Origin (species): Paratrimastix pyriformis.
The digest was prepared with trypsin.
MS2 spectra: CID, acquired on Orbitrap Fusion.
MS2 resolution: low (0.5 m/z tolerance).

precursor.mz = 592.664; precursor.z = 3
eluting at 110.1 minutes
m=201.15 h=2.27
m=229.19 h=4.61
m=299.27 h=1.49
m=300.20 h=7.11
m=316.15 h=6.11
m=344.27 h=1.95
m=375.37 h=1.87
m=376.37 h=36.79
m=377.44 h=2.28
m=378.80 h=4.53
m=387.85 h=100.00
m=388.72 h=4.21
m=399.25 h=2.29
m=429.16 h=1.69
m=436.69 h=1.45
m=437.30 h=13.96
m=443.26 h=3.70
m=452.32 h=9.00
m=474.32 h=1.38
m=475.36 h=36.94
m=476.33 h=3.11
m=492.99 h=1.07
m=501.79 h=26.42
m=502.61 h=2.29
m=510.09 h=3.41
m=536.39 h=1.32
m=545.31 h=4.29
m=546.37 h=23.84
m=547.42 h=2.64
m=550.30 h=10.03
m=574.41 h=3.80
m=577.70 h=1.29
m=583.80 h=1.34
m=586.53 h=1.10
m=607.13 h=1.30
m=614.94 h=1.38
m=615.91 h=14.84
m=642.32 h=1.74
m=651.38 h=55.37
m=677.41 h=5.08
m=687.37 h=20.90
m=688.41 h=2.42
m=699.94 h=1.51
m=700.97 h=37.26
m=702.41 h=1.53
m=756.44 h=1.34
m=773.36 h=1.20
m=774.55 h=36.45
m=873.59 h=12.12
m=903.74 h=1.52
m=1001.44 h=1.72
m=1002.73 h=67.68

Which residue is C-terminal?
K, lysine.

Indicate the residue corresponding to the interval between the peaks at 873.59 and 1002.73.
The residue mass of glutamate (E) is 129.04, which matches the gap of 129.14.

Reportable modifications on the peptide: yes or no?
Yes. On the peptide: a TMT 6/10/11-plex tag on the N-terminus and a TMT 6/10/11-plex tag on K11.

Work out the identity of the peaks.
y1 = 376.37, y1 M+1 = 377.44, y5++ = 387.85, b5++ = 437.30, y6-H2O++ = 443.26, y6++ = 452.32, y2 = 475.36, y2 M+1 = 476.33, b6++ = 501.79, y7++ = 545.31, y3 or a3 = 546.37, b7++ = 550.30, b3 = 574.41, b8++ = 615.91, b9++ = 651.38, y4 = 677.41, b4 = 687.37, b4 M+1 = 688.41, b10++ = 700.97, y5 = 774.55, b5 = 873.59, b6 = 1002.73

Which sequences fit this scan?
(tmt)-SQEIWEPMAVK(tmt)
Confidence: confident, 99%